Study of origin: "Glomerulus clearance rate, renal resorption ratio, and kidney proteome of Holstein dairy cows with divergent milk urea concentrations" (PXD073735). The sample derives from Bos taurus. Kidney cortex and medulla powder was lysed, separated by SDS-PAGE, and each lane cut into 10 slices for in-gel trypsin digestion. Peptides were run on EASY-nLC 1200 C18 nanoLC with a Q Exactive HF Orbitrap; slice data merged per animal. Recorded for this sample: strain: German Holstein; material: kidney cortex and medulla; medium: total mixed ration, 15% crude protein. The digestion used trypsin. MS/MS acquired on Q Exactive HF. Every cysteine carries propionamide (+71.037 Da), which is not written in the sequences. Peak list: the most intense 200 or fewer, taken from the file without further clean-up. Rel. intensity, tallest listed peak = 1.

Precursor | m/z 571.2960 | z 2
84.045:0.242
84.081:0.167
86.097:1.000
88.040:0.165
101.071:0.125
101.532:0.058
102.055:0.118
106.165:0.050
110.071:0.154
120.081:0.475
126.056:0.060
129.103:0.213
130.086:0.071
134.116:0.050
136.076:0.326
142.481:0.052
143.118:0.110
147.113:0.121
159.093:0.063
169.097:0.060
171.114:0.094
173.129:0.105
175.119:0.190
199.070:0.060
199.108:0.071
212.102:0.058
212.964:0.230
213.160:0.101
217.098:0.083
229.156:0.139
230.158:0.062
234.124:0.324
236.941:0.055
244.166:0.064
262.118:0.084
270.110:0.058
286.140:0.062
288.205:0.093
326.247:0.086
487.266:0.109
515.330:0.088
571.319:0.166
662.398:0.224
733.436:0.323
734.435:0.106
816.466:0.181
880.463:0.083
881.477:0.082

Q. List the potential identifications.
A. NFM(ox)AFQVLR (confidence 0.99)

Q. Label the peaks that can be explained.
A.
- y1, 175.12
- y2, 288.21
- y4, 515.33
- y5, 662.40
- y6, 733.44
- y7, 880.46
- b2, 262.12
- a2, 234.12
- internal VL, 213.16
- imm(Q-NH3), 84.05
- imm(L/I), 86.10
- imm(Q), 101.07
- imm(F), 120.08
- y6 M+1, 734.44

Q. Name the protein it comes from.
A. UDP-N-acetylglucosamine pyrophosphorylase 1 like 1 (UAP1L1, A0AAA9SCQ9), residues 394 to 402.

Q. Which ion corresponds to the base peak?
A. m/z 86.097 is due to imm(L/I), that is, the immonium ion of leucine or isoleucine.